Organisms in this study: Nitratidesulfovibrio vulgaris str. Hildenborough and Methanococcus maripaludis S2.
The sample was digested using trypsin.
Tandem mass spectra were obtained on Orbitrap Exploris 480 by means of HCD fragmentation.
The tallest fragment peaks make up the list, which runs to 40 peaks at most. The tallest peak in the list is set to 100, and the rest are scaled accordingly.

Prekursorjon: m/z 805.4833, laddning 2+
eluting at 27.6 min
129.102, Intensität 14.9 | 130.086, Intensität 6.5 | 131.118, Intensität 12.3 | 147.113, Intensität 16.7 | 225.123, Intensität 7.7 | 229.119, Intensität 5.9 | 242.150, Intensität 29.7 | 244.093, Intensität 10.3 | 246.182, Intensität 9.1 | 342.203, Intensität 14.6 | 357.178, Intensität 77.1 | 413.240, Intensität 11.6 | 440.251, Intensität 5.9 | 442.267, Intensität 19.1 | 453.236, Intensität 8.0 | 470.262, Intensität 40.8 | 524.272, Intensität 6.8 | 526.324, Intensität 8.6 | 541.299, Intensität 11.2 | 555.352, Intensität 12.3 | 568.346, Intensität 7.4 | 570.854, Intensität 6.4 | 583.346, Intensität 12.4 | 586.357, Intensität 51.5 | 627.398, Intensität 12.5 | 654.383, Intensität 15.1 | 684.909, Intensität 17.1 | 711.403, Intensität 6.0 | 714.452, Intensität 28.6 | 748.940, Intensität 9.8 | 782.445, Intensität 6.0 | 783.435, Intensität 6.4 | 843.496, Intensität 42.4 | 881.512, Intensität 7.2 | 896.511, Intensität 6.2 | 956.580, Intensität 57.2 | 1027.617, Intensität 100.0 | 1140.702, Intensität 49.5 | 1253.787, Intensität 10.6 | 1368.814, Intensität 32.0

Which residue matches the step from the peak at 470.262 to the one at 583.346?
The spacing of 113.084 matches leucine or isoleucine (L/I), whose residue mass is 113.084.

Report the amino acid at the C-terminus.
The residue is lysine (K).

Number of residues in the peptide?
Number of residues: 15.

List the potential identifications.
LQDLLALEKPATAVK, firm

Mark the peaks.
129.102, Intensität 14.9 y1-H2O | 130.086, Intensität 6.5 y1-NH3 | 131.118, Intensität 12.3 ? | 147.113, Intensität 16.7 y1 | 225.123, Intensität 7.7 b2-NH3 | 229.119, Intensität 5.9 internal-DL | 242.150, Intensität 29.7 b2 | 244.093, Intensität 10.3 internal-QD | 246.182, Intensität 9.1 y2 | 342.203, Intensität 14.6 internal-DLL | 357.178, Intensität 77.1 b3 | 413.240, Intensität 11.6 internal-DLLA | 440.251, Intensität 5.9 internal-PATAV | 442.267, Intensität 19.1 a4 | 453.236, Intensität 8.0 b4-NH3 | 470.262, Intensität 40.8 b4 | 524.272, Intensität 6.8 ? | 526.324, Intensität 8.6 ? | 541.299, Intensität 11.2 ? | 555.352, Intensität 12.3 a5 | 568.346, Intensität 7.4 y6-H2O | 570.854, Intensität 6.4 y11++ | 583.346, Intensität 12.4 b5 | 586.357, Intensität 51.5 y6 | 627.398, Intensität 12.5 y12++ | 654.383, Intensität 15.1 b6 | 684.909, Intensität 17.1 y13++ | 711.403, Intensität 6.0 ? | 714.452, Intensität 28.6 y7 | 748.940, Intensität 9.8 y14++ | 782.445, Intensität 6.0 ? | 783.435, Intensität 6.4 ? | 843.496, Intensität 42.4 y8 | 881.512, Intensität 7.2 ? | 896.511, Intensität 6.2 b8 | 956.580, Intensität 57.2 y9 | 1027.617, Intensität 100.0 y10 | 1140.702, Intensität 49.5 y11 | 1253.787, Intensität 10.6 y12 | 1368.814, Intensität 32.0 y13